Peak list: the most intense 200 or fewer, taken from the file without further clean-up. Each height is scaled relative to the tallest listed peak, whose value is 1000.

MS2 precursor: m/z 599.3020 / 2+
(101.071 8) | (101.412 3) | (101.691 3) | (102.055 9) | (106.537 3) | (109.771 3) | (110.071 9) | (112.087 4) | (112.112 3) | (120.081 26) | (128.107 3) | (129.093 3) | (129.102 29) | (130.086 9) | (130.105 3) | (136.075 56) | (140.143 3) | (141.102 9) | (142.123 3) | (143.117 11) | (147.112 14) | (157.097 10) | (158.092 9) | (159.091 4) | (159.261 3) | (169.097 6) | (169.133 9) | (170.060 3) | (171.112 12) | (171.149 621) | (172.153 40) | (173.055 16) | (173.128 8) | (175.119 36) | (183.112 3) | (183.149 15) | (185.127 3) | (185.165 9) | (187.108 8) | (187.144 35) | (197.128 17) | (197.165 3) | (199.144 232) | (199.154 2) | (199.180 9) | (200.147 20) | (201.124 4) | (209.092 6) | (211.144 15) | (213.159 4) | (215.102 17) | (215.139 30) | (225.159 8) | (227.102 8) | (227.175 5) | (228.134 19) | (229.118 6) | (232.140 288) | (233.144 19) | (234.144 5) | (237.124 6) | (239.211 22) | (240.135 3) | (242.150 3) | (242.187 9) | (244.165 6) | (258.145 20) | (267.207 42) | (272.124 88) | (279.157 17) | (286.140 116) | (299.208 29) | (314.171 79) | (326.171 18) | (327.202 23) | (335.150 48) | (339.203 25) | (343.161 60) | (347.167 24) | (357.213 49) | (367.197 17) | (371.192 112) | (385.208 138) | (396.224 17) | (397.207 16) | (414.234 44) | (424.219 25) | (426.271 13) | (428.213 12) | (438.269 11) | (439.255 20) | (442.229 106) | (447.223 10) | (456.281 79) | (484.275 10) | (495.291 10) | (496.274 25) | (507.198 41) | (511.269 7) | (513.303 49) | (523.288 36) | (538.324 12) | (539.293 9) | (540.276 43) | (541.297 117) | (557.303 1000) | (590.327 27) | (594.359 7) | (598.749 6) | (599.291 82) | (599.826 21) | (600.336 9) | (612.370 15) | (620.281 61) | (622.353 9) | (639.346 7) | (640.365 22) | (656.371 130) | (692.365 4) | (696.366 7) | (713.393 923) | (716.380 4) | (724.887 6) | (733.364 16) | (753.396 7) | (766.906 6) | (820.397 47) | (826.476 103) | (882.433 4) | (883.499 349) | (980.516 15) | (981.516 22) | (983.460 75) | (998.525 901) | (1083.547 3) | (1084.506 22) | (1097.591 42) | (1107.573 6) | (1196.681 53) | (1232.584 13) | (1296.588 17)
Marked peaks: y1 +R at 175.12, y2 +C[Carbamidomethyl] at 335.15, y4 +GD at 507.20, y5 +L at 620.28, y6 +I at 733.36, y7 +S at 820.40, y8 +Y at 983.46, y9 +T at 1084.51, b2 +IT at 215.14, y1-NH3 at 158.09, b2-H2O at 197.13, b4-H2O at 447.22, a2 at 187.14, imm. R-NH3 at 112.09, imm. Y at 136.08
Proposed sequence: ITYSILGDC[Carbamidomethyl]R - very likely, 90%
Formula: C51H84N14O17S | Theoretical neutral mass: 1196.5860 Da | Precursor error: +2.9 ppm | Intensity explained: 7% | Bonds covered: 8 of 9 | Measured neutral mass: 1196.589 Da

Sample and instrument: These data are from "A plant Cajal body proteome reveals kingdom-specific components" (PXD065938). The sample analysed here came from Nicotiana benthamiana. The sample: material: leaf nuclear fractions and isolated Cajal bodies; extract: fluorescence-activated sorted nuclei and particles, crosslink reversed; method: label-free, Orbitrap Exploris 480, top20 HCD; pooled peak list. Enzyme: trypsin. Fragment m/z values are singly charged equivalents where a charge could be assigned, and as recorded otherwise.